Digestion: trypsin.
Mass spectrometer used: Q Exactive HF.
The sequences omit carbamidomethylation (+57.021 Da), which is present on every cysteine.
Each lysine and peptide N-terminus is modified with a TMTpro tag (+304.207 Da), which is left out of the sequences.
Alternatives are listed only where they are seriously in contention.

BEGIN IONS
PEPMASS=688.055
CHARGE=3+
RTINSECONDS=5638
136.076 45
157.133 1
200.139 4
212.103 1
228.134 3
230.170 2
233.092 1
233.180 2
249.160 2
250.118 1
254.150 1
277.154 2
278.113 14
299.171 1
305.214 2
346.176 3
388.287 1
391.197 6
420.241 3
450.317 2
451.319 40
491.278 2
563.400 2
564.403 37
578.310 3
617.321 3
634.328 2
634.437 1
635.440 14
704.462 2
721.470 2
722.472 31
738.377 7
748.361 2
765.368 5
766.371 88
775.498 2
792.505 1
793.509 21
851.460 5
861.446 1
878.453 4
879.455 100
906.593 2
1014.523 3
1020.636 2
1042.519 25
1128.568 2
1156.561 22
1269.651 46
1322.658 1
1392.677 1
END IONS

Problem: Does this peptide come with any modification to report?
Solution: No.

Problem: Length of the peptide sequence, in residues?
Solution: Peptide length = 14 residues.

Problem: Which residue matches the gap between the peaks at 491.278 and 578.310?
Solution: The match is serine (S): gap 87.032, residue mass 87.032.

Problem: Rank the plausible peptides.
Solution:
- DASGMLYNLASAIK, very high, 99%

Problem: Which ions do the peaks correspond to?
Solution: imm(Y) 136.076; int. NL-CO 200.139; int. NL 228.134; int. LY-CO 249.160; int. YN-CO 250.118; int. LY 277.154; int. YN 278.113; int. NLA 299.171; tag ion 305.214; int. LYN 391.197; b1 420.241; y1 451.319; b2 491.278; y2 564.403; b3 578.310; b4-H2O 617.321; y3 635.440; y4-H2O 704.462; y4 722.472; a5 738.377; b5-H2O 748.361; b5 766.371; y5-H2O 775.498; y5 793.509; a6 851.460; b6-H2O 861.446; b6 879.455; y6 906.593; a7 1014.523; y7 1020.636; b7 1042.519; a8 1128.568; b8 1156.561; b9 1269.651

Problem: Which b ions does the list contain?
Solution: b1, b2, b3, b5, b6, b7, b8 and b9.

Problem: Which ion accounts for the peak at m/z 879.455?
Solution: The annotation at m/z 879.455 is b6, which stands for the first 6 residues (DASGML), charge 1+.

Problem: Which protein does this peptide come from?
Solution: Serine/threonine-protein kinase DCLK1 (Dclk1, O08875), residues 180 to 193; number of other genes with the same peptide: 1.

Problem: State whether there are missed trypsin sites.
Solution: No missed sites.